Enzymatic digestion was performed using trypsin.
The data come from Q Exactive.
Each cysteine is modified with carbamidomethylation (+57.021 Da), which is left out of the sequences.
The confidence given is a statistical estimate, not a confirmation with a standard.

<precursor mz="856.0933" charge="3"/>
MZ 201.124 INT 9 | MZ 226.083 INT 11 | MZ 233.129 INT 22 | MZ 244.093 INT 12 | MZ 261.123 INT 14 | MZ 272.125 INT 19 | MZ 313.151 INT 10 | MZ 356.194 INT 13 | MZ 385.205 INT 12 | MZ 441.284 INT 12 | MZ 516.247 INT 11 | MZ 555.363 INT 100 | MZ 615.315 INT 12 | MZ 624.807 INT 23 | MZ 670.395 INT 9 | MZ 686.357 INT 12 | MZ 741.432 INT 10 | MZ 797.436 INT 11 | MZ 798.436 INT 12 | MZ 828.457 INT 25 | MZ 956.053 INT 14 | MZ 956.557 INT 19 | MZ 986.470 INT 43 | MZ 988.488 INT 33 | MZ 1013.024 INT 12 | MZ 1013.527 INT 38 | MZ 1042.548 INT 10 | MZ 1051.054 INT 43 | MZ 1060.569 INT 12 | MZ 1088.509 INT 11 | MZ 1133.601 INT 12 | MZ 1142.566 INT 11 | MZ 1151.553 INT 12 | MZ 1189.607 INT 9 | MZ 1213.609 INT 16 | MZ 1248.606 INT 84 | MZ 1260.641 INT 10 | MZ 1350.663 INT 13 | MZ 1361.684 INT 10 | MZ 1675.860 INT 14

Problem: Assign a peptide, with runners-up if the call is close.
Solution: AAELMVADGFTVLPYCSADPVLAR [very high]

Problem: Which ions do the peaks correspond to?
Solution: 555.36 y5, 670.40 y6, 741.43 y7, 828.46 y8, 988.49 y9, 1151.55 y10, 1248.61 y11, 624.81 y11++, 1361.68 y12, 272.13 b3, 385.21 b4, 516.25 b5, 615.32 b6, 686.36 b7, 441.28 y4-NH3, 1088.51 b11-H2O, 201.12 TV internal, 233.13 PY-CO internal, 244.09 ADG internal, 261.12 PY internal

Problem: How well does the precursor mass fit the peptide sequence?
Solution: The calculated m/z comes out at 856.0942, for an error of -1.0 ppm.